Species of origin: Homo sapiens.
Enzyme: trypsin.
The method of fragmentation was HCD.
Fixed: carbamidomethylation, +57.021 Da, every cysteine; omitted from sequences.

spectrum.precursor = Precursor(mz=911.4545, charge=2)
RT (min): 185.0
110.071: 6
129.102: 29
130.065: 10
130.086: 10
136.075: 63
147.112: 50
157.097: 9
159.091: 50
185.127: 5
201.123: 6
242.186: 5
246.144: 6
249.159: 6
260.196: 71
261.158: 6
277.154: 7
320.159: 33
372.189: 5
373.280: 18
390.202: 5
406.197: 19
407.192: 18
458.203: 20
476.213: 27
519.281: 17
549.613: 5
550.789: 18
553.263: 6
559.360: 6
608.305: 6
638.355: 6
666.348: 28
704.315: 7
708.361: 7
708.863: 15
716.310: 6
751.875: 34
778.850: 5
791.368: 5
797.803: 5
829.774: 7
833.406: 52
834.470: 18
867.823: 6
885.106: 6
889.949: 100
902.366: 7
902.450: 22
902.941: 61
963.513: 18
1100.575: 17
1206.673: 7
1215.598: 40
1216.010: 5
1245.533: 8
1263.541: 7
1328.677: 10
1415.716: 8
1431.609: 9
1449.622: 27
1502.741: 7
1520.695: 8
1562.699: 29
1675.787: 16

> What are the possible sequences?
1. (carb)-LYSSIDHESSTWIIK (99%)

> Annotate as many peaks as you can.
y1 (147.112), y2 (260.196), y3 (373.280), y4 (559.360), y7 (834.470), y8 (963.513), y9 (1100.575), y9++ (550.789), y10 (1215.598), y10++ (608.305), y11 (1328.677), y12 (1415.716), y12++ (708.361), y13 (1502.741), y13++ (751.875), y14++ (833.406), b1 (157.097), b2 (320.159), b3 (407.192), b11 (1263.541), b12 (1449.622), b13 (1562.699), b14 (1675.787), y1-NH3 (130.086), y2-H2O (242.186), b4-H2O (476.213), b6-H2O (704.315), b11-H2O (1245.533), b12-H2O (1431.609), b12-H2O++ (716.310), a1 (129.102), precursor-H2O++ (902.450), precursor-NH3++ (902.941), int SI (201.123), immonium H (110.071), immonium Y (136.075), immonium W (159.091)